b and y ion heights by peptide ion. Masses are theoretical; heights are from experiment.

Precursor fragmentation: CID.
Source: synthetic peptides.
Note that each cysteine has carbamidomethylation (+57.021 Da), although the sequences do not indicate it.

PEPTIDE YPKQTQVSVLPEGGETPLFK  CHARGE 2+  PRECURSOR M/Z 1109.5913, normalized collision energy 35
389.218;20 = b3
504.318;150 = y4
517.277;30 = b4
605.366;80 = y5
618.325;30 = b5
734.408;20 = y6
746.383;60 = b6
791.430;30 = y7
845.452;220 = b7
848.451;170 = y8
906.462;20 = b17^2
915.486;20 = y17^2
932.484;60 = b8
963.004;20 = b18^2
977.494;30 = y9
979.533;730 = y18^2
1028.060;80 = y19^2
1031.552;290 = b9
1036.539;40 = b19^2
1074.547;1000 = y10
1144.636;650 = b10
1187.631;520 = y11
1241.689;20 = b11
1286.699;110 = y12
1370.731;100 = b12
1373.731;500 = y13
1427.753;20 = b13
1472.800;160 = y14
1484.774;10 = b14
1600.858;50 = y15
1613.817;60 = b15
1701.906;130 = y16
1714.865;110 = b16
1811.917;10 = b17
1829.964;60 = y17
1925.001;20 = b18
1958.059;20 = y18

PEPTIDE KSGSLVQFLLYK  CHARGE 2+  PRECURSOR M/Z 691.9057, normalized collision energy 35
216.134;20 = b2
310.176;210 = y2
360.188;20 = b4
423.260;130 = y3
424.237;40 = b8^2
455.773;20 = y7^2
473.272;60 = b5
480.779;20 = b9^2
536.344;90 = y4
537.321;50 = b10^2
572.340;120 = b6
618.853;10 = b11^2
683.413;1000 = y5
700.399;30 = b7
811.471;260 = y6
847.467;90 = b8
910.540;310 = y7
960.551;220 = b9
1023.624;120 = y8
1073.635;480 = b10
1110.656;60 = y9
1167.677;260 = y10
1236.699;300 = b11
1254.709;780 = y11

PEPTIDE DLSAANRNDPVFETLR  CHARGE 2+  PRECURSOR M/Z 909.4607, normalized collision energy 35
389.251;30 = y3
665.362;20 = y5
728.369;20 = b7
795.405;20 = y14^2
842.411;130 = b8
851.947;540 = y15^2
861.483;1000 = y7
957.438;840 = b9
976.510;20 = y8
1090.553;30 = y9
1153.560;20 = b11
1300.628;20 = b12
1429.671;40 = b13
1643.802;20 = b15